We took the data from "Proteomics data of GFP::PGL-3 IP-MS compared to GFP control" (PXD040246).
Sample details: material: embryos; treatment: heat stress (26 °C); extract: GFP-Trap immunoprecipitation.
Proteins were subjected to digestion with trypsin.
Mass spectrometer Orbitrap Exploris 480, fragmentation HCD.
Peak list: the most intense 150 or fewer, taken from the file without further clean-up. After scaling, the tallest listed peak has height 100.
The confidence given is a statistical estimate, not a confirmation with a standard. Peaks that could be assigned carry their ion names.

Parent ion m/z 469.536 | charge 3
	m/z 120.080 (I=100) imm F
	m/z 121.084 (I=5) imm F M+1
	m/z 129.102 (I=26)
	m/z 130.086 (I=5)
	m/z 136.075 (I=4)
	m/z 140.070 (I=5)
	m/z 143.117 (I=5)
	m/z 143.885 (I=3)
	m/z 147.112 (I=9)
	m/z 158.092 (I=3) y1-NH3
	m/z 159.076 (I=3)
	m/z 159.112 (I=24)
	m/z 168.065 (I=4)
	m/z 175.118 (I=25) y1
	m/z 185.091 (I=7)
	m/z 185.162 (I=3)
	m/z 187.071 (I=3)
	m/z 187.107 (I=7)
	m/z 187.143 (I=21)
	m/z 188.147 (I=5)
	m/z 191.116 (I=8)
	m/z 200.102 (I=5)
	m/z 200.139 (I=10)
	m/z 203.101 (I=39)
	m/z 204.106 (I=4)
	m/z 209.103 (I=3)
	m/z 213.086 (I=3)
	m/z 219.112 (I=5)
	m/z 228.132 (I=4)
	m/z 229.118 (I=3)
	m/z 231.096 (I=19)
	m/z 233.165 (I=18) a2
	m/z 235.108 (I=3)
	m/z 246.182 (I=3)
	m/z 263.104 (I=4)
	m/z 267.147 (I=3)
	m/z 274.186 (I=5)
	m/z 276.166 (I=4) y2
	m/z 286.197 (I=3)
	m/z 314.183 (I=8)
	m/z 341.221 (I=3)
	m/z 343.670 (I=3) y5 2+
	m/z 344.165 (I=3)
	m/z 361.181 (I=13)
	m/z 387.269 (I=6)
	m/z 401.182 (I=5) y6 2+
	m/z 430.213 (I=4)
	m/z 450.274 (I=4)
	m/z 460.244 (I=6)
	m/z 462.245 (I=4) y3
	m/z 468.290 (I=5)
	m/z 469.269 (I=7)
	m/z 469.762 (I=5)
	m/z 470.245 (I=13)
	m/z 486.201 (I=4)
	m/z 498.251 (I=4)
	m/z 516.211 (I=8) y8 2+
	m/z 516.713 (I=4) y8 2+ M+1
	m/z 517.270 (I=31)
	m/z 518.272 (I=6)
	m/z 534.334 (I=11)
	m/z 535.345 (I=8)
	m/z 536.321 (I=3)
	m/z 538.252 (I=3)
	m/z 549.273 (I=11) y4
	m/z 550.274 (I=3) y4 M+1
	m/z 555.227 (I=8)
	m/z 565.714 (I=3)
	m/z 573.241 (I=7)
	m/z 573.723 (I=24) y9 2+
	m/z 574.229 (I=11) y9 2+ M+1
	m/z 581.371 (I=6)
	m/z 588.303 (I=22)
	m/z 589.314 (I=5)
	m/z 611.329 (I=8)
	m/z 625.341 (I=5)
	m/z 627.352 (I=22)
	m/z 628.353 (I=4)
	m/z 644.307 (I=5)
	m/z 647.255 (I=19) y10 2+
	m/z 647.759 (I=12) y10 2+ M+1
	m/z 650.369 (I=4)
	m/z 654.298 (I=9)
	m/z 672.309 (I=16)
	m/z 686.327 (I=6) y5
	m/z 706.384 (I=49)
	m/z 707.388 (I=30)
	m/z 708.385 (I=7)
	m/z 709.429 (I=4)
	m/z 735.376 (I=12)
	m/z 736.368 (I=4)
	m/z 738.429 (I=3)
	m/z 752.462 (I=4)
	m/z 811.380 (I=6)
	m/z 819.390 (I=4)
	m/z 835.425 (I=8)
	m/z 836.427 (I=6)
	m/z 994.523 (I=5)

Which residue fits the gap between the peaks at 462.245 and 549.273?
Peak-to-peak difference 87.028; matches serine (S), residue mass 87.032.

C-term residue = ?
Arginine, R.

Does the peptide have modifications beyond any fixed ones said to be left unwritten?
No, there is none to report.

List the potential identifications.
LFDDDDHSWTR, probability 99%

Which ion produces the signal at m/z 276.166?
m/z 276.166 represents y2, namely the last 2 residues (TR), charge 1+.